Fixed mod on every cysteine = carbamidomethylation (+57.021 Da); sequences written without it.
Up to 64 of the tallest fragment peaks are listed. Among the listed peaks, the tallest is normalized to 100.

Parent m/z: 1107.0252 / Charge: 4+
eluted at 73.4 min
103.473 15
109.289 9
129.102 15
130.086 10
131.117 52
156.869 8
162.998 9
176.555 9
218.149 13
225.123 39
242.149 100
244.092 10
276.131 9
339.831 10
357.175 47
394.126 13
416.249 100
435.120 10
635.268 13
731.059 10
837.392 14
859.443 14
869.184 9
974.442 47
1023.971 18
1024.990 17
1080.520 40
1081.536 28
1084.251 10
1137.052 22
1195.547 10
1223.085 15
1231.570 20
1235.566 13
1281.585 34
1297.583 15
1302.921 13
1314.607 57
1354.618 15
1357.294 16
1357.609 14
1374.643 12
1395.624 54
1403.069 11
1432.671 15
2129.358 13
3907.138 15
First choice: IQDYDVSLDKALDELM[Oxidation]DGDIIVFQKDDPENDNSELPTAK [fairly confident]
Modifications: oxidation on M16
Monoisotopic mass: 4424.0741 Da
Precursor error: -0.5 ppm
Explained intensity: 58%
Backbone bonds with an ion: 12 of 38
From protein: Ubiquitin carboxyl-terminal hydrolase 7 (USP7, Q93009)
Location: 746-784
Species: Homo sapiens
Order not fixed by the main ion series: I1-Q2, Y4-D5, V6-D17, G18-D19, F23-D27, P28-D31, N32-L35, P36-T37, A38-K39
Matched peaks: {"y1-H2O+": 129.102, "y1-NH3+": 130.086, "y2+": 218.149, "b2-NH3+": 225.123, "b2+": 242.149, "QD internal": 244.092, "FQ internal": 276.131, "b3+": 357.175, "y4+": 416.249, "b5+": 635.268, "y8+": 859.443, "y17++": 974.442, "y18++": 1023.971, "y19++": 1080.520, "y20++": 1137.052, "y22++": 1223.085, "b11-NH3+": 1231.570, "y12-NH3+": 1297.583, "y12+": 1314.607, "b25-NH3++": 1432.671}

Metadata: The sample analysed here came from Homo sapiens. Experimental condition: material: ejaculated spermatozoa. Enzyme: trypsin. Fragmentation method: HCD.